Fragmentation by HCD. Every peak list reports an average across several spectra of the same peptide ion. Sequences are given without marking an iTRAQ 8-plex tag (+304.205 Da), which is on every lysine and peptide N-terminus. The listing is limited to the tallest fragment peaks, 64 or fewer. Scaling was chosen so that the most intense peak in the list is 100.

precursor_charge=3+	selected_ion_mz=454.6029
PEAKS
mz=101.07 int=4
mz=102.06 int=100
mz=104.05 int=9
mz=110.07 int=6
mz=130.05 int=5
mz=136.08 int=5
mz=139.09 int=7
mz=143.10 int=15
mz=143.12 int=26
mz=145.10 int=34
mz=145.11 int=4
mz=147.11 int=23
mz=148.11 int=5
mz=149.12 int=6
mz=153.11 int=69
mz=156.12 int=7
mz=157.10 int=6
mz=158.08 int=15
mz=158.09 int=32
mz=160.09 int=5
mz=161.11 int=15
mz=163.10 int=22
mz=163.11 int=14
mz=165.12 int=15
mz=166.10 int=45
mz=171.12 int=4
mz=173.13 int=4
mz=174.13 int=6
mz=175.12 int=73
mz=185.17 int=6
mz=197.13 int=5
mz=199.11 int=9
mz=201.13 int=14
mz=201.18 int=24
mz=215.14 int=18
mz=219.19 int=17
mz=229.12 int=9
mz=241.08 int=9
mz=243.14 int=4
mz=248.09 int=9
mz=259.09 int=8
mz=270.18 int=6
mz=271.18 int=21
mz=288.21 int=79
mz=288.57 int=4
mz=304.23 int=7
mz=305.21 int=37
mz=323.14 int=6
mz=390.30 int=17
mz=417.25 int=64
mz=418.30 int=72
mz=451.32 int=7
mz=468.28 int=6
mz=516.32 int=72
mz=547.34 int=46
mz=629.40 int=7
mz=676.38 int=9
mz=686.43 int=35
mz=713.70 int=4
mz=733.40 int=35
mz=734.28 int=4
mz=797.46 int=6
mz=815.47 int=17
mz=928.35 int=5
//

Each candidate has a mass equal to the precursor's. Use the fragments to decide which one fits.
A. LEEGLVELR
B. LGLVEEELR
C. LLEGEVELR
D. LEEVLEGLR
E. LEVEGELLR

A, peptide LEEGLVELR.

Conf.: secure
Peak labels: 102.06 -> immonium E | 288.21 -> y2+ | 175.12 -> y1+ | 516.32 -> y4+ | 418.30 -> b1+ | 417.25 -> y3+ | 547.34 -> b2+ | 305.21 -> cleaved tag | 686.43 -> y6+ | 733.40 -> b4+ | 158.09 -> y1-NH3+ | 143.12 -> int GL-CO | 271.18 -> y2-NH3+ | 215.14 -> int EL-CO | 390.30 -> a1+ | 815.47 -> y7+ | 201.13 -> int VE-CO | 229.12 -> int VE | 241.08 -> int EE-H2O | 676.38 -> b3+ | 259.09 -> int EE | 629.40 -> y5+ | 797.46 -> y7-H2O+ | 270.18 -> int GLV | 243.14 -> int EL | 171.12 -> int GL